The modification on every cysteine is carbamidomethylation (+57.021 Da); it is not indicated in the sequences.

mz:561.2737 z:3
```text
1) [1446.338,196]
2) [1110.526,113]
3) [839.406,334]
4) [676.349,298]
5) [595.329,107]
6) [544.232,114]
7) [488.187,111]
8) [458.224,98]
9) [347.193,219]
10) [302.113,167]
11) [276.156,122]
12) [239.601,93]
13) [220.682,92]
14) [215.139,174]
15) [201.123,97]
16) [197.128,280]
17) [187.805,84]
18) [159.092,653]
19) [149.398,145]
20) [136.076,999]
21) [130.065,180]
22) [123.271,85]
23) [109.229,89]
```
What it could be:
#1 ELWDWLYSLEAEK [90%]
Modified residues: none
Chemical formula: C80H112N16O24
Share of listed intensity explained: 68%
Bond coverage: 5 of 12
Taxon: Danio rerio
Neutral mass: 1680.799 Da
Order taken from the database: E1-D4, W5-L6, S8-E10, E12-K13
Peak annotations: imm. Y at 136.076, imm. W at 159.092, y7+ at 839.406, y6+ at 676.349, y3+ at 347.193, a2+ at 215.139, internal WD at 302.113, y2+ at 276.156, b4+ at 544.232, y4-H2O+ at 458.224, internal SL at 201.123

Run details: Sample species: Danio rerio. Experimental condition: material: larval heads. The sample was digested using trypsin. Acquisition was done on Q Exactive. Charge deconvolution was applied to those fragments whose charge was readable.